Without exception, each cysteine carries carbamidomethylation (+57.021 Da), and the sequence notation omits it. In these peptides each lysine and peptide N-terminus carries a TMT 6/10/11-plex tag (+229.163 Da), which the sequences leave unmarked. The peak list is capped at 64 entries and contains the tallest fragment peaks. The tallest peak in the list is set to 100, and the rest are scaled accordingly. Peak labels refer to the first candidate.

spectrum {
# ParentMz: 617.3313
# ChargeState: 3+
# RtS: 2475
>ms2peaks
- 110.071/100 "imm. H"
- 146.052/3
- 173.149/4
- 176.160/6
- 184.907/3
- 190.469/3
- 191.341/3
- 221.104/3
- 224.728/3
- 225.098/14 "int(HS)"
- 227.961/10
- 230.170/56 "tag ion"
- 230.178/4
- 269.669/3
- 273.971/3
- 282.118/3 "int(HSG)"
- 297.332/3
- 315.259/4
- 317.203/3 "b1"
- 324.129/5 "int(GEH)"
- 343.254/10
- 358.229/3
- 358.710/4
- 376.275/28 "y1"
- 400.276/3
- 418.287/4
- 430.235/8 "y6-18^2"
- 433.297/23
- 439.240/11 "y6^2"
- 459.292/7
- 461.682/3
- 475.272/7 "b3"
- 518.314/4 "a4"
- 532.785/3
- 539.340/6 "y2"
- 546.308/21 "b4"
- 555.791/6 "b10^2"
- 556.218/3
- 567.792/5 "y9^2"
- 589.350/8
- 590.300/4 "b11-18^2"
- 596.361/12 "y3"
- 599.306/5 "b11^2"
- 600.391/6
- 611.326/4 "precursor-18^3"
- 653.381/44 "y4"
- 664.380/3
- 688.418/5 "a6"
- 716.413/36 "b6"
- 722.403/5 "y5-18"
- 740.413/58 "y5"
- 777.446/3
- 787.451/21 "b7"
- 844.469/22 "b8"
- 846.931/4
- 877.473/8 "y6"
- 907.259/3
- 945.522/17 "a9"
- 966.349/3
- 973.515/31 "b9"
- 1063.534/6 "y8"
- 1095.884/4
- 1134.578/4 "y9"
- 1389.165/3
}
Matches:
#1 SGTAAVAGEHSGGYK - 99%
Modified residues: only the fixed ones; Precursor error: -0.8 ppm; Bond coverage: 12 of 14; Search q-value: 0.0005; From protein: Levy, isoform A (levy, Q9W1N3); Location: 22-36; Specificity: one end was not made by the enzyme; Order taken from the database: G2-T3, A5-V6

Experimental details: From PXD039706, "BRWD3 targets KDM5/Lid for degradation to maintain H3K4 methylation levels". The sample was prepared from Drosophila melanogaster. Sample details: material: embryos; time: 18-24 h after egg laying; extract: anti-HA immunoprecipitation; mixed conditions: BRWD3-HA IP and Oregon-R control IP, 3 replicates each. Peptides were generated by digestion with trypsin. Spectra were recorded on Orbitrap Fusion using HCD fragmentation.